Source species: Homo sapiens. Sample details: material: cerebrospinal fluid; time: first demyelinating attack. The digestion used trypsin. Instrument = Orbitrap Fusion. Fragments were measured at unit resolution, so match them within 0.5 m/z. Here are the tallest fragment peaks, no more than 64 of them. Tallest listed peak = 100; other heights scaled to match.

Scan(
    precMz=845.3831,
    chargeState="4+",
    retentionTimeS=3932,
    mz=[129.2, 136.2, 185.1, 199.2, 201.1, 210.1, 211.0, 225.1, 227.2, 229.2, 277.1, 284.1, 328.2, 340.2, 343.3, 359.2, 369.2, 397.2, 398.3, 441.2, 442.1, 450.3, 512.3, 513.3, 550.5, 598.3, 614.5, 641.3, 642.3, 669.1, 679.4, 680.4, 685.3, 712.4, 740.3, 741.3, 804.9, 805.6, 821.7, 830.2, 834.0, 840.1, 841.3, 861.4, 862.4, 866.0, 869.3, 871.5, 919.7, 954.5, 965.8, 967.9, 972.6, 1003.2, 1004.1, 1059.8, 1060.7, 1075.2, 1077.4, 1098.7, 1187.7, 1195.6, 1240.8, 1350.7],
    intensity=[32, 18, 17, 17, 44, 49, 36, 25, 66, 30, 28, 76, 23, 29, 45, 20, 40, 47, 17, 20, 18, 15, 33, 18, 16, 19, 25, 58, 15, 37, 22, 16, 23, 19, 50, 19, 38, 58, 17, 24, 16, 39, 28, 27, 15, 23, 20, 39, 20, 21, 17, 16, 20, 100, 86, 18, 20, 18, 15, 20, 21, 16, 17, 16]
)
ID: SHCIAEVENDEM[Oxidation]PADLPSLAADFVESKDVCK (prob. 95%)
Formula: C142H224N36O53S3 | Matched intensity: 36% | Bonds covered: 16 of 30 | Taxon: Homo sapiens | Observed mass: 3377.503 Da | Residues whose order the peaks leave open: S1-H2, N9-D10, A14-D15, P17-A20, A21-E25, S26-K27, D28-K31
Ion assignments:
- 1003.2: y19++
- 641.3: b6
- 740.3: b7
- 804.9: y15++
- 669.1: y19+++
- 512.3: b5
- 129.2: y1-H2O
- 340.2: y6++
- 861.4: y16++
- 225.1: b2
- 614.5: b11++
- 328.2: b3
- 679.4: y6
- 954.5: y18++
- 972.6: b27+++
- 1098.7: b10
- 441.2: b4
- 869.3: b8
- 741.3: b7 isotope
- 1240.8: y11
- 1350.7: b25++
- 642.3: b6 isotope